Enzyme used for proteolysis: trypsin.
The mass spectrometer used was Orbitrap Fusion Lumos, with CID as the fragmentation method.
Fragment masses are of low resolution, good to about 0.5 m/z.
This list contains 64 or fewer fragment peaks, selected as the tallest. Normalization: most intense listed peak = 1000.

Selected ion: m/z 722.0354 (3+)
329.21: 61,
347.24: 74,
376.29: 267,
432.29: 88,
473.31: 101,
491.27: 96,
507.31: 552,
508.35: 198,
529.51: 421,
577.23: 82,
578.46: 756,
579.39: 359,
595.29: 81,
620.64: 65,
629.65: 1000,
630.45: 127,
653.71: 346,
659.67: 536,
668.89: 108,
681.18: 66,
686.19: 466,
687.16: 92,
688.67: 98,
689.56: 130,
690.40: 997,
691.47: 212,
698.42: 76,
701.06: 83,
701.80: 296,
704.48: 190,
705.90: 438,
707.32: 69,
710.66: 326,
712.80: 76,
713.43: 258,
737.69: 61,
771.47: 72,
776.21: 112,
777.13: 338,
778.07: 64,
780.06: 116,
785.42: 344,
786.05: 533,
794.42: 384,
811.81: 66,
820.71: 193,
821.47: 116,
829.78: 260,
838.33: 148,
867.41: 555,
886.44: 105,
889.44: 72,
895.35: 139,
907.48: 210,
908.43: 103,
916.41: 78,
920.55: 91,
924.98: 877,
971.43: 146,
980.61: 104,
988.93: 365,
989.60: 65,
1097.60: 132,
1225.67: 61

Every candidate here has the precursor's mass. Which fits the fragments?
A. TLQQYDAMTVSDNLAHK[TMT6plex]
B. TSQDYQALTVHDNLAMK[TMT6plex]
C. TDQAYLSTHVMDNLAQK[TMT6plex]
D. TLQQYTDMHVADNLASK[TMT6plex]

Answer: B
Matched b and y ion counts: 5 for A, 19 for B, 4 for C and 2 for D.

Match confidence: 0.99
Fragment annotation:
376.29 → y1
432.29 → b4
507.31 → y2
508.35 → y2 M+1
529.51 → y7++
577.23 → b5-H2O
578.46 → y3
579.39 → y3 M+1
595.29 → b5
629.65 → y9++
659.67 → y15+++
686.19 → y10++
688.67 → y16+++
691.47 → y4
737.69 → b13++
785.42 → y12++
794.42 → b7
829.78 → b15++
867.41 → y13++
889.44 → b8-H2O
895.35 → b16++
907.48 → b8
908.43 → b8 M+1
920.55 → y6
924.98 → y14++
988.93 → y15++